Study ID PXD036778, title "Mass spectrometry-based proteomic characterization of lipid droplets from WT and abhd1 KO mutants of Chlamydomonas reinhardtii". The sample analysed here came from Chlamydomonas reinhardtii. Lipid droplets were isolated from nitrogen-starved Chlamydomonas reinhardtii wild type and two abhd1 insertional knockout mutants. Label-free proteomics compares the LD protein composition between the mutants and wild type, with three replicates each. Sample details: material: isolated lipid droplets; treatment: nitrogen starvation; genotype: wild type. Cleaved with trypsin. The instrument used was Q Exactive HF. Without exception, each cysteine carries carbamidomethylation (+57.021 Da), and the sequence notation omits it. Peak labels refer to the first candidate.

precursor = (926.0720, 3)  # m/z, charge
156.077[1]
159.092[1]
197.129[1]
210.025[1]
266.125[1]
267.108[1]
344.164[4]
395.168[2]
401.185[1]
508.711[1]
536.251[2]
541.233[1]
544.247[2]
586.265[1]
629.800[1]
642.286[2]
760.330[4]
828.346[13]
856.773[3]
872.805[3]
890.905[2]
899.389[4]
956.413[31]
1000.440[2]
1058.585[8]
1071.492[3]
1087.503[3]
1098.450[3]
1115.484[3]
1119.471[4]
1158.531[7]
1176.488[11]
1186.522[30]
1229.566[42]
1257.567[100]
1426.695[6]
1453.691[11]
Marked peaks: y1 156.08, imm. W 159.09, int PV 197.13, y2-H2O 266.13, y2-NH3 267.11, int PVM(ox) 344.16, y3-NH3 395.17, int PVM(ox)G 401.19, b7++ 508.71, y4 541.23, y5 642.29, y14++ 760.33, y7 828.35, y8 899.39, y9 956.41, a8 1087.50, b8-NH3 1098.45, b8 1115.48, y10 1119.47, a9 1158.53, y11 1176.49, b9 1186.52, a10 1229.57, b10 1257.57, b12 1453.69
Peptide: WDENWREVAAPVM(ox)GYGAGETEQQH (0.99)
PTMs: oxidation on M13 | Calculated mass: 2775.1983 Da | Error: -1.5 ppm | Organism: Chlamydomonas reinhardtii | Residues the ladder does not order: W1-E7, P11-V12, G18-E19, E21-Q23